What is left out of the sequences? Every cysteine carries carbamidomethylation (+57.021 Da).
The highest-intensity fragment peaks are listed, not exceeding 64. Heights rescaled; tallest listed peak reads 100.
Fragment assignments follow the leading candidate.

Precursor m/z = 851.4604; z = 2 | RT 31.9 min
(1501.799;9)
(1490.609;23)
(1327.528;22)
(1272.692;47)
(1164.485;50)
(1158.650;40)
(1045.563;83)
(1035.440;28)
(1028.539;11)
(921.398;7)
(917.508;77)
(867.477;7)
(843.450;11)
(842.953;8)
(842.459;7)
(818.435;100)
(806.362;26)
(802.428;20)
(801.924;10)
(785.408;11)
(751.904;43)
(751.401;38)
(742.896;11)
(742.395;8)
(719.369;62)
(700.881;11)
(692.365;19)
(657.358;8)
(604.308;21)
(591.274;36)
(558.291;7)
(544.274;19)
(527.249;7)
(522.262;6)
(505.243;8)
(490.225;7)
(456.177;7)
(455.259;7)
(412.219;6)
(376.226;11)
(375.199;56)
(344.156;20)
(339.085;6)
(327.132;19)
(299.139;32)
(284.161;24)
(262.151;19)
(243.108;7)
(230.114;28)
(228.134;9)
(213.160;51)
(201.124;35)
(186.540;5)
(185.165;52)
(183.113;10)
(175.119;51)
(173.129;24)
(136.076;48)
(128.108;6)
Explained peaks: 818.435 is y7, 1045.563 is y9, 917.508 is y8, 719.369 is y6, 375.199 is y3, 175.119 is y1, 1272.692 is y11, 751.904 is y13^2+ iso1, 1158.650 is y10, 751.401 is y13^2+, 591.274 is y5, 201.124 is b2, 230.114 is internal-TQ, 173.129 is a2, 284.161 is b3-H2O, 344.156 is internal-TQN, 692.365 is y12-NH3^2+, 544.274 is b5, 843.450 is parent-NH3^2+ iso1, 1028.539 is y9-NH3, 700.881 is y12^2+, 742.896 is y13-NH3^2+, 801.924 is y14^2+, 183.113 is b2-H2O, 228.134 is internal-NL, 1501.799 is y13, 742.395 is y13-H2O^2+, 842.953 is parent-NH3^2+, 657.358 is b6, 527.249 is b5-NH3, 490.225 is y4, 243.108 is internal-QN, 842.459 is parent-H2O^2+, 455.259 is internal-NLQV, 412.219 is b4-H2O
Sequence: VTTQNLQVVKTDAER, probability 99%
Modified residues: none
Chemical formula: C71H124N22O26
Monoisotopic mass: 1700.9057 Da
Mass error: +0.3 ppm
Bond coverage: 13 of 14
Measured neutral mass: 1700.906 Da
Residues the ladder does not order: A13-E14

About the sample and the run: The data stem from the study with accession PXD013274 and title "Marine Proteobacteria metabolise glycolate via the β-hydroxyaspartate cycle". Organism(s): Paracoccus denitrificans PD1222. Conditions of this sample: strain: PD1222; material: cells; time: mid-exponential phase; extract: SDS lysate, tryptic peptides (SP3). For digestion, trypsin was used. The instrument used was Q Exactive.